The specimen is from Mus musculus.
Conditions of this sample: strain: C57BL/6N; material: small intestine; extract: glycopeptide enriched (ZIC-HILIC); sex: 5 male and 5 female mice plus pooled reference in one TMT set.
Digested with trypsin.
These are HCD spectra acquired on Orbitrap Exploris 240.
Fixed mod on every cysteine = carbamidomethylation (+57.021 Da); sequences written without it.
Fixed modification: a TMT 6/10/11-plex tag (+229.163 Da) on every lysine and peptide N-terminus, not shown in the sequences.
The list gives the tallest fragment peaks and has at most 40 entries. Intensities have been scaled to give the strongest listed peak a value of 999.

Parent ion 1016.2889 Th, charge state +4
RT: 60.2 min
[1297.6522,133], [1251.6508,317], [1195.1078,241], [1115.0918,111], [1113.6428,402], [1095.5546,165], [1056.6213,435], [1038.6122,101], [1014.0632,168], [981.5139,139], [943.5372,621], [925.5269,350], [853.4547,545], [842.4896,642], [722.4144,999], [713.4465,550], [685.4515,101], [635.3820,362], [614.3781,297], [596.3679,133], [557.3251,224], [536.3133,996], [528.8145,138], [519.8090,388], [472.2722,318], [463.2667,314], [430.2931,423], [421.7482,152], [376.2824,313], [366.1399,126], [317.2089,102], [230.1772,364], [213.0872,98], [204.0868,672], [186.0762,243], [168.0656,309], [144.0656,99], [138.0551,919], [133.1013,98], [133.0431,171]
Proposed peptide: SLPSVETLGCTSVICSDKTGTLTTNQMSVCK [very strong, 99%]
Modifications: only the fixed ones | Elemental formula: C161[13C]12H296N41[15N]3O58S4 | Calculated monoisotopic mass: 4061.0762 Da | Error: +12.4 ppm | Intensity explained: 66% | Protein: Sarcoplasmic/endoplasmic reticulum calcium ATPase 1 (Atp2a1, Q8R429) | Location: 335-365 | Taxon: Mus musculus | Measured neutral mass: 4061.126 Da
Identified fragments:
immonium C(cam) 133.0431
b1 317.2089
y1 376.2824
b2 430.2931
y2 536.3133
b4-18 596.3679
b4 614.3781
y3 635.3820
a5 685.4515
b5 713.4465
y4 722.4144
b6 842.4896
y5 853.4547
b7-18 925.5269
b7 943.5372
y6 981.5139
y14^2+ 1014.0632
b8-18 1038.6122
b8 1056.6213
y7 1095.5546
b9 1113.6428
y16^2+ 1115.0918
y17^2+ 1195.1078
y18^2+ 1251.6508
y9 1297.6522